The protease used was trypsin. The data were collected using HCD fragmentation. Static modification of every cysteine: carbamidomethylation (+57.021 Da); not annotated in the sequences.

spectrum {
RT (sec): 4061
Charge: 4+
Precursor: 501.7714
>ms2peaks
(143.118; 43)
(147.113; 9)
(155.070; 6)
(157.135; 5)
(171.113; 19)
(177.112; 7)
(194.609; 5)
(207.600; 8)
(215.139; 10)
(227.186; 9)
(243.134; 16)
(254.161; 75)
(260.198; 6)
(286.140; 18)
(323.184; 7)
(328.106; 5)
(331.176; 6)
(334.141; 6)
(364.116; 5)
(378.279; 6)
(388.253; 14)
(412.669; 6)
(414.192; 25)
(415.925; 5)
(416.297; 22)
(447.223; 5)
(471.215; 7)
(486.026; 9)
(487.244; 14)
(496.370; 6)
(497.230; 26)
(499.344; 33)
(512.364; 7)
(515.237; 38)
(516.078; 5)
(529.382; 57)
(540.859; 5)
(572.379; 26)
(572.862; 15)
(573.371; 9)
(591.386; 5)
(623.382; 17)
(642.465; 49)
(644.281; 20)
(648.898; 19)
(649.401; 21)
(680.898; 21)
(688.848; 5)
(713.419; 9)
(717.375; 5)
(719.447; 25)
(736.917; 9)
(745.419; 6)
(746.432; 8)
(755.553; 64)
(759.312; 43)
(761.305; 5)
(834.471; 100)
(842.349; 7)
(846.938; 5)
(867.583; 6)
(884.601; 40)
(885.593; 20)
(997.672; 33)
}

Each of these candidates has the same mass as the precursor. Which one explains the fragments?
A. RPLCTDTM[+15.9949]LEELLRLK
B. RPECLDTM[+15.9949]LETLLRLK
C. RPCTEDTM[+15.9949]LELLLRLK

C, namely RPCTEDTM[+15.9949]LELLLRLK. b and y ions matched in the spectrum: 6 for A, 6 for B and 21 for C.

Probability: 99%
Peak annotations: 147.11 is y1, 207.60 is b3++, 215.14 is int. LE-CO, 243.13 is int. LE, 254.16 is b2, 260.20 is y2, 364.12 is int. DTM[+15.9949], 378.28 is y6++, 414.19 is b3, 415.93 is y10+++, 416.30 is y3, 487.24 is a4, 497.23 is b4-H2O, 499.34 is y8++, 512.36 is y4-NH3, 515.24 is b4, 529.38 is y4, 540.86 is y9-CH4SO++, 572.86 is y9++, 591.39 is y10-CH4SO++, 623.38 is y10++, 642.47 is y5, 644.28 is b5, 648.90 is y11-CH4SO++, 649.40 is y11-CH4SO++ iso1, 680.90 is y11++, 713.42 is y12-CH4SO++, 736.92 is y12-NH3++, 745.42 is y12++, 755.55 is y6, 759.31 is b6, 842.35 is b7-H2O, 884.60 is y7, 997.67 is y8